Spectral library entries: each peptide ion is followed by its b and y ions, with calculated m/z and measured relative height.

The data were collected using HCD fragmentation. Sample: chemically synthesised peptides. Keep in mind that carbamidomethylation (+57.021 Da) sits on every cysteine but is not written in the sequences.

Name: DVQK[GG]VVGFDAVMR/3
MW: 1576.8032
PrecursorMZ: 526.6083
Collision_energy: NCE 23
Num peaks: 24
175.119 90 y1+
215.103 200 b2+
296.150 40 y5++
306.159 100 y2+
342.687 80 b5++
343.161 110 b3+
369.684 30 y6++
392.222 100 b6++
398.195 50 y7++
405.228 140 y3+
447.729 100 y8++
476.265 190 y4+
494.267 40 b8++
551.780 50 b9++
585.299 110 b4+
591.292 440 y5+
618.332 400 y10++
682.361 999 y11++
684.367 330 b5+
731.895 60 y12++
738.360 150 y6+
783.436 100 b6+
795.382 729 y7+
894.450 150 y8+

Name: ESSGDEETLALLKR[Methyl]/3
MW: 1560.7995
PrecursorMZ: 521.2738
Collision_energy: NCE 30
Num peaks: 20
189.135 130 y1+
217.082 100 b2+
272.202 60 y4++
307.721 90 y5++
317.230 130 y2+
364.263 60 y6++
414.787 260 y7++
430.314 260 y3+
479.308 430 y8++
543.398 340 y4+
543.830 569 y9++
601.343 619 y10++
614.435 579 y5+
629.854 999 y11++
673.370 639 y12++
716.886 170 y13++
727.519 290 y6+
828.567 260 y7+
957.609 120 y8+
1086.652 20 y9+

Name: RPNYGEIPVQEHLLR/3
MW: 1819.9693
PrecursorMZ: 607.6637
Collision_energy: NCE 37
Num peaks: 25
175.119 140 y1+
254.161 20 b2+
269.677 40 y4++
288.203 60 y2+
294.648 20 b5++
359.169 20 b6++
368.204 40 b3+
398.227 20 y6++
401.287 90 y3+
447.761 40 y7++
464.238 20 b8++
496.288 80 y8++
531.267 50 b4+
538.346 210 y4+
588.289 110 b5+
667.389 190 y5+
717.331 999 b6+
784.415 20 y13++
795.447 410 y6+
830.416 410 b7+
894.516 160 y7+
991.568 330 y8+
1026.537 40 b9+
1154.595 10 b10+
1283.638 10 b11+

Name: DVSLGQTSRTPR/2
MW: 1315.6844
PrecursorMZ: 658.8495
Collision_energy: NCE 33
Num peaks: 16
175.119 60 y1+
215.103 130 b2+
272.172 70 y2+
302.135 140 b3+
373.219 50 y3+
423.233 10 y7++
451.744 30 y8++
472.240 20 b5+
508.286 50 y9++
551.802 110 y10++
601.336 999 y11++
616.353 10 y5+
717.400 10 y6+
902.480 40 y8+
944.480 30 b9+
1045.527 40 b10+

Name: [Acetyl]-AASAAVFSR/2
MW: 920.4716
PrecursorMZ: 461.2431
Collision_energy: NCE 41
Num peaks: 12
175.119 999 y1+
185.092 539 b2+
262.151 170 y2+
272.124 130 b3+
343.161 110 b4+
409.219 500 y3+
508.288 480 y4+
579.325 799 y5+
650.362 480 y6+
737.394 410 y7+
747.367 50 b8+
808.431 100 y8+

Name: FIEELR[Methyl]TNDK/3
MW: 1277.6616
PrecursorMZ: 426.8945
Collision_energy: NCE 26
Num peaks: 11
147.113 50 y1+
261.160 50 b2+
262.140 20 y2+
380.719 80 y6++
445.241 80 y7++
477.230 10 y4+
509.762 999 y8++
566.304 410 y9++
760.431 20 y6+
889.474 20 y7+
1018.516 10 y8+

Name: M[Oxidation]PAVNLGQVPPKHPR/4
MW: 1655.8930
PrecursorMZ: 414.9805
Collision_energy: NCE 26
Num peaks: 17
175.119 69 y1+
244.482 14 y6+++
245.095 69 b2+
272.172 69 y2+
316.133 55 b3+
317.693 97 y5++
366.219 999 y6++
409.231 111 y3+
414.907 69 y11+++
415.753 139 y7++
479.783 55 y8++
508.293 319 y9++
529.244 458 b5+
634.378 208 y5+
699.349 55 b7+
731.431 333 y6+
827.408 14 b8+

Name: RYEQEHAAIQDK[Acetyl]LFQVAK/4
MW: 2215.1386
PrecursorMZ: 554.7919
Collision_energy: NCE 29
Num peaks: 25
147.113 270 y1+
218.150 200 y2+
296.676 90 y5++
317.218 210 y3+
353.218 20 y6++
422.191 190 b6++
438.271 30 y7++
445.277 180 y4+
457.709 240 b7++
493.228 789 b8++
542.274 20 b13+++
549.770 380 b9++
592.345 999 y5+
613.799 320 b10++
671.313 689 b11++
705.429 619 y6+
706.315 40 b5+
756.365 350 b12++
812.908 120 b13++
843.374 40 b6+
875.535 30 y7+
914.411 70 b7+
985.449 90 b8+
990.562 90 y8+
1098.533 120 b9+

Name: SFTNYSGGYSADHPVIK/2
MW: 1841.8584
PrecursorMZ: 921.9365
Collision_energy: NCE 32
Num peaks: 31
147.113 180 y1+
235.108 669 b2+
260.197 270 y2+
336.155 220 b3+
359.265 80 y3+
450.198 160 b4+
456.318 999 y4+
515.272 10 y9++
572.293 40 y11++
593.377 519 y5+
613.262 210 b5+
615.809 60 y12++
697.341 70 y13++
700.294 30 b6+
708.404 100 y6+
754.362 70 y14++
779.441 140 y7+
804.886 80 y15++
814.337 20 b8+
866.473 330 y8+
977.400 10 b9+
1029.536 140 y9+
1086.558 220 y10+
1135.469 30 b11+
1143.579 569 y11+
1230.611 839 y12+
1387.555 50 b13+
1393.675 220 y13+
1507.718 100 y14+
1583.676 20 b15+
1608.765 40 y15+

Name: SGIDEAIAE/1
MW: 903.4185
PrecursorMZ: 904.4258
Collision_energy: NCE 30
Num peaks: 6
219.098 110 y2+
258.145 140 b3+
373.172 350 b4+
502.214 200 b5+
573.251 999 b6+
686.336 210 b7+

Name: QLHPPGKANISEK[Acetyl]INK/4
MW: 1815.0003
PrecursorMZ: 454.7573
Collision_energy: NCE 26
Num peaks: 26
147.113 250 y1+
242.150 20 b2+
261.156 390 y2+
272.676 90 y4++
374.240 460 y3+
379.209 250 b3+
380.714 80 y6++
437.256 40 y7++
447.589 40 y12+++
472.259 30 b9++
476.262 80 b4+
479.940 769 y13+++
525.626 100 y14+++
528.801 30 b10++
544.345 559 y4+
563.321 110 y15+++
572.317 30 b11++
622.354 30 y11++
630.336 30 b6+
636.838 569 b12++
670.880 420 y12++
673.388 709 y5+
719.407 999 y13++
721.891 80 b13++
760.420 739 y6+
873.504 40 y7+

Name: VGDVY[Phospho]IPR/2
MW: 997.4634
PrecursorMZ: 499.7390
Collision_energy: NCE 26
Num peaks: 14
157.097 210 b2+
175.119 30 y1+
272.124 390 b3+
272.172 190 y2+
364.181 150 y5++
371.193 60 b4+
385.256 130 y3+
421.694 170 y6++
450.205 90 y7++
614.222 40 b5+
628.285 899 y4+
727.354 340 y5+
842.381 440 y6+
899.402 999 y7+

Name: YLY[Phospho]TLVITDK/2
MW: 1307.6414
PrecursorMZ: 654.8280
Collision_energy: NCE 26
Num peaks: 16
147.113 100 y1+
262.140 90 y2+
277.155 310 b2+
363.187 290 y3+
476.271 290 y4+
520.184 230 b3+
573.296 380 y9++
575.340 160 y5+
621.232 80 b4+
688.424 100 y6+
734.316 90 b5+
789.472 240 y7+
833.384 140 b6+
946.469 50 b7+
1032.501 999 y8+
1145.585 130 y9+

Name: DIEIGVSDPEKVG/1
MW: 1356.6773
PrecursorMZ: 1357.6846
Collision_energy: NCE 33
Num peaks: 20
229.118 110 b2+
303.203 230 y3+
358.161 410 b3+
432.245 40 y4+
471.245 90 b4+
528.266 230 b5+
529.298 999 y5+
627.335 130 b6+
644.325 90 y6+
714.367 30 b7+
731.357 150 y7+
829.394 30 b8+
830.425 50 y8+
887.447 160 y9+
1000.531 90 y10+
1055.489 20 b10+
1129.573 40 y11+
1183.584 20 b11+
1242.658 40 y12+
1282.652 140 b12+